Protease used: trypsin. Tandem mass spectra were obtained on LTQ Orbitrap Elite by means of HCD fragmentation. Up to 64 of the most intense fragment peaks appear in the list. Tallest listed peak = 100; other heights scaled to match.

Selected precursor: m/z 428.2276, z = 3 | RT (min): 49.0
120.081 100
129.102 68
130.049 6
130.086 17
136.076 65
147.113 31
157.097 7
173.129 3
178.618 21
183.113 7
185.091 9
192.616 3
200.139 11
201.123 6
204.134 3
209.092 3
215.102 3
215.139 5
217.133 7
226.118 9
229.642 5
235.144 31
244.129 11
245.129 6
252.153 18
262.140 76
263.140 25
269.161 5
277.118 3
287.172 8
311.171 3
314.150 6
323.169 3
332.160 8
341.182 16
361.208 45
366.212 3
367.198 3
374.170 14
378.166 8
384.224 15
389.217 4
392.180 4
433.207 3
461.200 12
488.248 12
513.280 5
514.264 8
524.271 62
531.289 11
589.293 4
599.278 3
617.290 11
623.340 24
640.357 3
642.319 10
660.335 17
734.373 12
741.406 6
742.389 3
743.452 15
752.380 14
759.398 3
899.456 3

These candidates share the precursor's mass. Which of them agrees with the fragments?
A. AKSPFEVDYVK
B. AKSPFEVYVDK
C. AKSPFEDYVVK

B - AKSPFEVYVDK. Matches (b and y ions) = 12 for A, 14 for B and 11 for C.

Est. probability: 99%
Peak assignments: 120.081 immonium F, 129.102 y1-H2O, 130.086 y1-NH3, 136.076 immonium Y, 147.113 y1, 157.097 internal-SP-CO, 183.113 b2-NH3, 185.091 internal-SP, 192.616 b4^2, 200.139 b2, 215.102 internal-VD, 217.133 internal-PF-CO, 235.144 internal-VY-CO, 244.129 y2-H2O, 245.129 internal-PF, 262.140 y2, 263.140 internal-VY, 269.161 b3-H2O, 277.118 internal-FE, 287.172 b3, 314.150 internal-SPF-H2O, 332.160 internal-SPF, 361.208 y3, 366.212 b4-H2O, 367.198 b4-NH3, 374.170 internal-PFE, 378.166 internal-YVD, 384.224 b4, 392.180 internal-EVY, 461.200 internal-SPFE, 513.280 b5-H2O, 514.264 b5-NH3, 524.271 y4, 531.289 b5, 623.340 y5, 642.319 b6-H2O, 660.335 b6, 734.373 y6-H2O, 752.380 y6, 759.398 b7, 899.456 y7